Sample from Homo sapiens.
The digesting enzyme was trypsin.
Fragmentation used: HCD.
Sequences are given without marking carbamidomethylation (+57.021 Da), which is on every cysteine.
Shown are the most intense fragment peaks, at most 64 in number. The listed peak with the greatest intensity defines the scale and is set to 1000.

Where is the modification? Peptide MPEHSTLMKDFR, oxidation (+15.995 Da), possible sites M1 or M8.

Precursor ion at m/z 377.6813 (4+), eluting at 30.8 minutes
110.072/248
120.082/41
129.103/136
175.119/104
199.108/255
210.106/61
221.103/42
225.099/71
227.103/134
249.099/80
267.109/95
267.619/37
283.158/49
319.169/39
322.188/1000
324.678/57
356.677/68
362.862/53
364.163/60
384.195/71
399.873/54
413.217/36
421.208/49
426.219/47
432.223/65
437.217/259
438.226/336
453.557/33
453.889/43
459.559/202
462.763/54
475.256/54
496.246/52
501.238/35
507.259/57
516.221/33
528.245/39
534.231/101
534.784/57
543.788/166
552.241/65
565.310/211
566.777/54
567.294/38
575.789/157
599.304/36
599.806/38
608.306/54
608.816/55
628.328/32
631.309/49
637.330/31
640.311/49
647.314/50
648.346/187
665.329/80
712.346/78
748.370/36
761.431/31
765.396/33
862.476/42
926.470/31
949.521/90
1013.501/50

The peptide is MPEHSTLM[Oxidation]KDFR; the site is M8. y11³⁺ at 459.559, y9²⁺ at 575.789 and y5 at 712.346 will fit M8 but will not fit M1.

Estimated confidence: confident, 99%
Fragment matches: Imm-H = 110.072 | Imm-F = 120.082 | y1 = 175.119 | PE-CO internal = 199.108 | y3-H2O²⁺ = 210.106 | HS internal = 225.099 | PE internal = 227.103 | EH-H2O internal = 249.099 | EH internal = 267.109 | y4²⁺ = 283.158 | y2 = 322.188 | y5-CH4SO²⁺ = 324.678 | y5²⁺ = 356.677 | PEH internal = 364.163 | y9³⁺ = 384.195 | y6²⁺ = 413.217 | y3 = 437.217 | y11³⁺ = 459.559 | y8-CH4SO²⁺ = 475.256 | y8²⁺ = 507.259 | y9-CH4SO²⁺ = 543.788 | PEHST internal = 552.241 | y4 = 565.310 | y9-H2O²⁺ = 566.777 | y9²⁺ = 575.789 | y10-CH4SO²⁺ = 608.306 | y10-H2O²⁺ = 631.309 | y10²⁺ = 640.311 | y5-CH4SO = 648.346 | PEHSTL internal = 665.329 | y5 = 712.346 | y6-CH4SO = 761.431 | y7-CH4SO = 862.476 | y7 = 926.470 | y8 = 1013.501